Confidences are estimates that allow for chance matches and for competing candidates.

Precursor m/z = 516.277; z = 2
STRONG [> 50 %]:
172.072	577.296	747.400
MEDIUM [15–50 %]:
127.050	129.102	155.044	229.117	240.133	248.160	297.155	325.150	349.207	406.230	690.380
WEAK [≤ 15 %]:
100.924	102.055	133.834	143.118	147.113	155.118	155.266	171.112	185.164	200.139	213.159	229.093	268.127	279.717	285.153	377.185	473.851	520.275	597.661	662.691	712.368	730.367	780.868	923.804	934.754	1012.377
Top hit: GNLGIGNGTTK
Match confidence: 99%
Modifications: none
Formula: C42H74N14O16
Calculated mass: 1030.5407 Da
Intensity explained: 66%
Bonds covered: 9 of 10
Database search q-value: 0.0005
Protein match: Phosphatidylinositol-binding clathrin assembly protein (PICALM, Q13492)
Protein's organism: Homo sapiens
Stretches of unproven order: G1-N2
Peaks accounted for: 129.102: y1-H2O; 143.118: internal LG-CO; 147.113: y1; 155.044: b2-NH3; 171.112: internal LG; 172.072: b2; 229.093: internal GNG; 248.160: y2; 268.127: b3-NH3; 285.153: b3; 325.150: b4-NH3; 349.207: y3; 406.230: y4; 520.275: y5; 577.296: y6; 690.380: y7; 730.367: y8-NH3; 747.400: y8

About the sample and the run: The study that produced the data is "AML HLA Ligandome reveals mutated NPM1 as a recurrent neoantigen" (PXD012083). Taxonomy: Homo sapiens. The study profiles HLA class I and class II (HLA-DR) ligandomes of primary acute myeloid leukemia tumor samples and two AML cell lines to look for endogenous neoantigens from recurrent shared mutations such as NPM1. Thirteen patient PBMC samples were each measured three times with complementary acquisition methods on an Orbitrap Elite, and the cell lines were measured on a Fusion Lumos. Sample conditions: material: peripheral blood mononuclear cells; clinical group: acute myeloid leukemia; extract: HLA-bound peptides (immunoprecipitation). Which protease was used? None; the peptides were measured undigested. The peptide ions were fragmented by HCD.